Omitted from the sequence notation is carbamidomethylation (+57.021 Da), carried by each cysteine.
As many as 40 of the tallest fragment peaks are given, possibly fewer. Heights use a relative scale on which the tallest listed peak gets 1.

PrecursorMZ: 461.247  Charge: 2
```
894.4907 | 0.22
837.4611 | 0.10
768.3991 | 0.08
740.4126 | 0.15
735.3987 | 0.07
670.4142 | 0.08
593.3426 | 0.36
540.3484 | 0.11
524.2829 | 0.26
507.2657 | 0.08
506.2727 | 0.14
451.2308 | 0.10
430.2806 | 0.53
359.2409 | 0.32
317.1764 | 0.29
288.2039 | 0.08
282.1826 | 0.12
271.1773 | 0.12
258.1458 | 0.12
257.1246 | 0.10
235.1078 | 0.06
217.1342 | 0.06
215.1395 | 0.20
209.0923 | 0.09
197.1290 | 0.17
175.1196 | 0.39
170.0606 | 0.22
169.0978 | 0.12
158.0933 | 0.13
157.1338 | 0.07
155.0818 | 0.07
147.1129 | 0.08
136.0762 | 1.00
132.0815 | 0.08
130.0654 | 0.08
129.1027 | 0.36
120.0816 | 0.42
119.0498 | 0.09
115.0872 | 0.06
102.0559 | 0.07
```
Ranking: {"WAEFIQK": "90%"}
Elemental formula: C45H64N10O11
Calculated monoisotopic mass: 920.4756 Da
Matched intensity: 15%
Backbone bonds with an ion: 2 of 6
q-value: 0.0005
Protein match: Bacteriohemerythrin (FUT82_15300, A0A0B7GXH7)
Location: 130-136
Observed mass: 920.479 Da
Order taken from the database: A2-Q6
Peak labels:
| m/z | ion |
|---|---|
| 120.0816 | immonium F |
| 129.1027 | y1-H2O |
| 258.1458 | y2-NH3 |
| 147.1129 | y1 |
| 102.0559 | immonium E |
| 735.3987 | y6 |
Probable co-eluting peptide: EINKGPFYAALR, 3+, precursor 460.26. Ions: y1 175.1196, y2 288.2039, y3 359.2409, y4 430.2806, y5 593.3426, y6 740.4126, y7 837.4611

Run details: The sample: material: cell pellet. The protease here was trypsin. The instrument used was Q Exactive.